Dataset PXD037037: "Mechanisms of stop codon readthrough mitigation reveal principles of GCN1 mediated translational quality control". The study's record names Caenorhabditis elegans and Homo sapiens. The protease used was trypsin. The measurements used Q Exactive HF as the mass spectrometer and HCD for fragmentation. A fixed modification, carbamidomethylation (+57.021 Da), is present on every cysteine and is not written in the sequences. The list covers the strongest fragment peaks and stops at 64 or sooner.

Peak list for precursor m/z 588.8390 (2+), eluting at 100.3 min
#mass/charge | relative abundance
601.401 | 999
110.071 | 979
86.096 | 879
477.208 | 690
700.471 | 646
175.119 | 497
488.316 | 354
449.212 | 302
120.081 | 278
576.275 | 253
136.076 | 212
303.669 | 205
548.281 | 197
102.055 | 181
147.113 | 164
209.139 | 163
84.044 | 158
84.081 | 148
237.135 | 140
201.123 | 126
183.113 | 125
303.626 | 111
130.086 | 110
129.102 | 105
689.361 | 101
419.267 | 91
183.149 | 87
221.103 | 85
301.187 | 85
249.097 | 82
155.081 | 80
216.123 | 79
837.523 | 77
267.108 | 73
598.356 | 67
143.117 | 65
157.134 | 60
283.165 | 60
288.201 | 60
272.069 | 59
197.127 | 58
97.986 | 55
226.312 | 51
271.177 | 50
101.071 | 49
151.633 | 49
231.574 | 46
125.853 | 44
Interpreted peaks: 175.119 -> y1 +R | 288.201 -> y2 +L | 488.316 -> y4 +SL | 601.401 -> y5 +L | 700.471 -> y6 +V | 837.523 -> y7 +H | 419.267 -> y7++ | 477.208 -> b4 | 576.275 -> b5 +V | 689.361 -> b6 +L | 271.177 -> y2-NH3 | 84.044 -> a1 | 183.113 -> a2 | 449.212 -> a4 | 548.281 -> a5 | 201.123 -> internal LS | 209.139 -> internal HV-CO | 237.135 -> internal HV | 249.097 -> internal EH-H2O | 267.108 -> internal EH | 86.096 -> imm L/I | 101.071 -> imm Q | 102.055 -> imm E | 110.071 -> imm H
Candidates, best first:
1) [-17.0265]-QVEHVLSLLR (near certain)
Monoisotopic mass: 1175.6663 Da; Matched intensity: 75%; Bond coverage: 6 of 9; From protein: Adenine nucleotide translocase lysine N-methyltransferase (ANTKMT, Q9BQD7); Position in protein: 64-73; Protein's organism: Homo sapiens; Residues whose order the peaks leave open: Q1-E3, S7-L8